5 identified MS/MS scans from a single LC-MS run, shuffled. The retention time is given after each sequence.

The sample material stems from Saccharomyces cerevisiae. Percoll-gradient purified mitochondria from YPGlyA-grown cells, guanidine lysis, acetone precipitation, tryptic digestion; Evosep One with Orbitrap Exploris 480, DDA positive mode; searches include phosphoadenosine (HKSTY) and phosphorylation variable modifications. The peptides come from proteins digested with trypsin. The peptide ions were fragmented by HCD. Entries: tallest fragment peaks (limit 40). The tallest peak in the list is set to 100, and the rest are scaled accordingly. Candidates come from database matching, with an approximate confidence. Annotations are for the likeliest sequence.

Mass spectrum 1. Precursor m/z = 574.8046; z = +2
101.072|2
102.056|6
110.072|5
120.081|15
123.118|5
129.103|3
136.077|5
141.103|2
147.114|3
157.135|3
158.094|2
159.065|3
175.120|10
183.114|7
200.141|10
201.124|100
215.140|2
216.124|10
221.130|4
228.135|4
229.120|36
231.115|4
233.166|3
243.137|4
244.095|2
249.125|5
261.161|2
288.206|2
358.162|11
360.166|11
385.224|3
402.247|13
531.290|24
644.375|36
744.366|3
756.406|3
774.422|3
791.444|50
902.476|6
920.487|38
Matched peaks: 175.12 y1+ +R; 288.21 y2+ +I; 402.25 y3+ +N; 531.29 y4+ +E; 644.38 y5+ +L; 791.44 y6+ +F; 920.49 y7+ +E; 229.12 b2+ +DL; 358.16 b3+ +E; 158.09 y1-NH3+; 385.22 y3-NH3+; 774.42 y6-NH3+; 902.48 y7-H2O+; 201.12 a2+; 200.14 int(NI-CO); 215.14 int(LE-CO); 228.14 int(NI); 233.17 int(FL-CO); 243.14 int(LE); 244.10 int(EN); 261.16 int(FL); 102.06 imm. E; 120.08 imm. F
Top candidate: DLEFLENIR
Confidence in the match: almost certain, 99%
Close rivals: nothing close
Retention time: 69.8 min

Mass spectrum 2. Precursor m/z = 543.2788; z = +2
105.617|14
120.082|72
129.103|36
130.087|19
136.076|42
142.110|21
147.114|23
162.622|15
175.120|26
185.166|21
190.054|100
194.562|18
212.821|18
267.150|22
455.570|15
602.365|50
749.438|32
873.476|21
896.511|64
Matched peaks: 175.12 y1+ +R; 602.37 y5+; 749.44 y6+ +F; 896.51 y7+ +F; 190.05 b1+ +[+42.0106]-M[+15.9949]; 120.08 imm. F
Top candidate: [+42.0106]-M[+15.9949]FFSQVLR
Confidence in the match: almost certain, 99%
Close rivals: nothing close
Retention time: 82.8 min

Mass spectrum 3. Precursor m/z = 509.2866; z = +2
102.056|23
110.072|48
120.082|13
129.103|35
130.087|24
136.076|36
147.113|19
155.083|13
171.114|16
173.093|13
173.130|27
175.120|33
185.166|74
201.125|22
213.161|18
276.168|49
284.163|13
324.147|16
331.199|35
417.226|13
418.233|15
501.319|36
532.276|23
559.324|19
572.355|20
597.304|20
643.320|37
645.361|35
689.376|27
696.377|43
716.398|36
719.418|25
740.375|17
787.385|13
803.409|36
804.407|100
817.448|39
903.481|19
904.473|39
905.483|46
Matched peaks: 147.11 y1+ +K; 331.20 y3+ +PS; 418.23 y4+ +S; 532.28 y5+ +N; 645.36 y6+ +L; 716.40 y7+ +A; 817.45 y8+ +T; 904.47 y9+ +S; 201.13 b2+ +LS; 129.10 y1-H2O+; 130.09 y1-NH3+; 284.16 b3-H2O+; 173.13 a2+; 905.48 y9+ M+1
Top candidate: LSTALNSPSK
Confidence in the match: almost certain, 99%
Close rivals: nothing close
Retention time: 13.8 min

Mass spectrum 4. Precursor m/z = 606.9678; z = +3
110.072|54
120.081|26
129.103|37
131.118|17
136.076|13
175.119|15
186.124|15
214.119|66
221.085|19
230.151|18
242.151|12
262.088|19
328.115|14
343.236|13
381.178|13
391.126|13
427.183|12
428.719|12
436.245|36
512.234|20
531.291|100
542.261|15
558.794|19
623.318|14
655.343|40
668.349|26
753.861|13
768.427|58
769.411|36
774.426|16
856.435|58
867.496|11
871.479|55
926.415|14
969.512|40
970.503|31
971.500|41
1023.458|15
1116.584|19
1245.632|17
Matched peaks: 175.12 y1+ +R; 531.29 y5+; 668.35 y6+ +H; 856.44 y8+ +ST; 428.72 y8++; 969.51 y9+ +L; 1116.58 y10+ +F; 558.79 y10++; 1245.63 y11+ +E; 623.32 y11++; 753.86 y13++ +NM[+15.9949]; 214.12 b3+ +GGV; 186.12 a3+; 262.09 int(NM[+15.9949]); 110.07 imm. H; 120.08 imm. F
Top candidate: GGVVNM[+15.9949]EFLSTHPASTR
Confidence in the match: almost certain, 99%
Close rivals: nothing close
Retention time: 30.9 min

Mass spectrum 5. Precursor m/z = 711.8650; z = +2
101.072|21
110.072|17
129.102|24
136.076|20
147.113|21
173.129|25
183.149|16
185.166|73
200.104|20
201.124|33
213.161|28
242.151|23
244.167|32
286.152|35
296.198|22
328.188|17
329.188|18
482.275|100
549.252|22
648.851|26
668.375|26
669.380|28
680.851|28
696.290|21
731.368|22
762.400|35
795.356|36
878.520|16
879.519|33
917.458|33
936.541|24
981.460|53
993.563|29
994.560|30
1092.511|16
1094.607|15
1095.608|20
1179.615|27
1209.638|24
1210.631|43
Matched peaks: 147.11 y1+ +K; 549.25 y5+; 696.29 y6+ +M[+15.9949]; 795.36 y7+ +V; 981.46 y9+ +SV; 201.12 b2+ +LS; 129.10 y1-H2O+; 917.46 y9-CH4SO+; 296.20 b3-H2O+; 173.13 a2+; 101.07 imm. Q
Top candidate: LSLQSVVM[+15.9949]GSEEK
Confidence in the match: almost certain, 99%
Close rivals: nothing close
Retention time: 46.8 min